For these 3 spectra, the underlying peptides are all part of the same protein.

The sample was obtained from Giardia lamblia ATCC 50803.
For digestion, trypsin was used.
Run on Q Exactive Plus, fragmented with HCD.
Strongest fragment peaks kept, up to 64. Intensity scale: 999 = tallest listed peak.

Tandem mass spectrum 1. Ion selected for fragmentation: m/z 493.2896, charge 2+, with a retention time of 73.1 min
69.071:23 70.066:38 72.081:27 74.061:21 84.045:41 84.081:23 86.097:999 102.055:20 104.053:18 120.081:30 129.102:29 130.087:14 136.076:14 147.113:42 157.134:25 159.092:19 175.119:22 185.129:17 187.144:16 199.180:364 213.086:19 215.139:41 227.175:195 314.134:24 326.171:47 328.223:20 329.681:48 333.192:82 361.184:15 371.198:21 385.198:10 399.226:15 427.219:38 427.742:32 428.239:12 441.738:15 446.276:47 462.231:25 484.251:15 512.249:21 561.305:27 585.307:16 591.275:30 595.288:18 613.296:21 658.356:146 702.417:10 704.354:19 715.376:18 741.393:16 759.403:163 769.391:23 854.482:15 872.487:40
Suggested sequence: ILTPDLWK, firm, 99%
Explained peaks:
immonium P	70.066
immonium T	74.061
immonium K-NH3	84.081
immonium L/I	86.097
y1-H2O	129.102
y1-NH3	130.087
y1	147.113
immonium W	159.092
int(LT-CO)	187.144
a2	199.180
int(PD)	213.086
int(LT)	215.139
b2	227.175
int(TPD)	314.134
int(PDL)	326.171
b3	328.223
y5^2+	329.681
y2	333.192
y6-H2O^2+	371.198
int(LTPD)	427.219
y7-H2O^2+	427.742
y7-NH3^2+	428.239
y3	446.276
int(PDLW)	512.249
y4	561.305
y5	658.356
y6-H2O	741.393
y6	759.403
y7-H2O	854.482
y7	872.487

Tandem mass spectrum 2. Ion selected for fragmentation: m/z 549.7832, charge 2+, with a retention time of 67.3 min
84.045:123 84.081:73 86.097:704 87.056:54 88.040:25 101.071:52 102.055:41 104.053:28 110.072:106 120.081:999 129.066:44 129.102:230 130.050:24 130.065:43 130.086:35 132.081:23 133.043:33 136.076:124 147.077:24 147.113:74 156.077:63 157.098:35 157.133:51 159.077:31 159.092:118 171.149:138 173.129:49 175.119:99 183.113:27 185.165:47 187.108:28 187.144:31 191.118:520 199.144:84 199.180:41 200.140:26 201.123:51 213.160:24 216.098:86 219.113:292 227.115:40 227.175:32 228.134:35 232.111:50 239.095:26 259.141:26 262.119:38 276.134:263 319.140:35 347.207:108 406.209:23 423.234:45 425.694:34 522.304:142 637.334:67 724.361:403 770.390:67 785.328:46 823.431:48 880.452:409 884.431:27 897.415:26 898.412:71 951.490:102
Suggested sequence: FAGVSDVFTR, firm, 99%
Explained peaks:
immonium D	88.040
int(AG-CO)	101.071
immonium F	120.081
int(AG)	129.066
int(GV-CO)	129.102
int(GV)	157.098
y1	175.119
int(VS)	187.108
a2	191.118
b2	219.113
int(AGV)	228.134
y2-NH3	259.141
b3	276.134
y3-NH3	406.209
y3	423.234
y4	522.304
y5	637.334
y6	724.361
y7	823.431
y8	880.452
y9	951.490

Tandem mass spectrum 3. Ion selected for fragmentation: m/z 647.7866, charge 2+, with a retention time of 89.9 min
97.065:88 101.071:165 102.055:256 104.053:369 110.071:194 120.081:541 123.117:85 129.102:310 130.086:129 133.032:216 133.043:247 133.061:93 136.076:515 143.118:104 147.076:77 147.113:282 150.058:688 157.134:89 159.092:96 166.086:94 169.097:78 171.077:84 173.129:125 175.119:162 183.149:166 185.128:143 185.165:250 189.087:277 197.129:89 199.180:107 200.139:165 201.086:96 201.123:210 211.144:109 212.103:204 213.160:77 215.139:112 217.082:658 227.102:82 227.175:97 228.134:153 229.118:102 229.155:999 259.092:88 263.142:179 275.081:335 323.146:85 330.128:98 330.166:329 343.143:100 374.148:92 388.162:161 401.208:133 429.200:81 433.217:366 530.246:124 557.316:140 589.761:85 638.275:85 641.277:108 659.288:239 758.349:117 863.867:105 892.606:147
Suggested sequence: SELAEEVC(+57.02)NIM, firm, 99%
Explained peaks:
immonium E	102.055
immonium M	104.053
immonium C(cam)	133.043
y1	150.058
a2	189.087
b2	217.082
y2	263.142
int(AEE)	330.128
b3	330.166
int(VC(+57.02)N)	374.148
int(C(+57.02)NI)	388.162
int(AEEV)	429.200
b5	530.246
b6-H2O	641.277
b6	659.288

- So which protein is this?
  Small ribosomal subunit protein uS5 (GL50803_008118, A8BMZ1, Giardia intestinalis).

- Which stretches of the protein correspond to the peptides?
  SELAEEVCNIM (68-78), FAGVSDVFTR (184-193), ILTPDLWK (218-225).

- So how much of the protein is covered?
  A total of 29 of 242 residues (12%).